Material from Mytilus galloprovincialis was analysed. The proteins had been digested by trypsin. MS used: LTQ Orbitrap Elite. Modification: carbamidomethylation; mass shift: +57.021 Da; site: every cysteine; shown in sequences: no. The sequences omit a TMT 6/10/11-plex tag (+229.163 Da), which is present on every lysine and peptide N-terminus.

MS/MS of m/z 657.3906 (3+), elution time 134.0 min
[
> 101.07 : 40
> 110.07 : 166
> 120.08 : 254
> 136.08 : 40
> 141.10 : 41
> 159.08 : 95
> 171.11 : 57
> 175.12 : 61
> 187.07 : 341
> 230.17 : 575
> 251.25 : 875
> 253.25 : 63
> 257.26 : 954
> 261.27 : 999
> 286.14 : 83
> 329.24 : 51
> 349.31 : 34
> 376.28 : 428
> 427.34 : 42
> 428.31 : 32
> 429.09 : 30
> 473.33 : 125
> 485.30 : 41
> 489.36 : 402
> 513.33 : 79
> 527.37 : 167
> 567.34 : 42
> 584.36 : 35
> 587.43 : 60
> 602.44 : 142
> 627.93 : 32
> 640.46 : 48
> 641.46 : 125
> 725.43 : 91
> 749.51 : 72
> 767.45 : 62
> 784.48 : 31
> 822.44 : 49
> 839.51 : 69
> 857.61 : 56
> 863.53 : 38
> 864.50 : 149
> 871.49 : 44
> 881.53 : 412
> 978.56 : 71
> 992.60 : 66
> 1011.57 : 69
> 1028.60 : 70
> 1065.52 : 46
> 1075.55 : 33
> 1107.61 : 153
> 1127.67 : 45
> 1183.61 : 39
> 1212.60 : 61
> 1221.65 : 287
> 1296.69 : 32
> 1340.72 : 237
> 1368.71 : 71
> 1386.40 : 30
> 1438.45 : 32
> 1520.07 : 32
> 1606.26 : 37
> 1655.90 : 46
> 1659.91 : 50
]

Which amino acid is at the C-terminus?
Lysine [K].

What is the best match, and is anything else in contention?
KFEDENFILK
Confidence: 99%

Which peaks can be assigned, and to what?
imm F 120.08
intact tag 230.17
y1 376.28
y2 489.36
b1 587.43
y3 602.44
y4 749.51
b3 863.53
b4 978.56
y6 992.60
b5 1107.61
b6 1221.65
a7 1340.72
b7 1368.71

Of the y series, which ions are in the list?
y1, y2, y3, y4 and y6.

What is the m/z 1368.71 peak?
The annotation at m/z 1368.71 is b7, which stands for the first 7 residues (KFEDENF), charge 1+.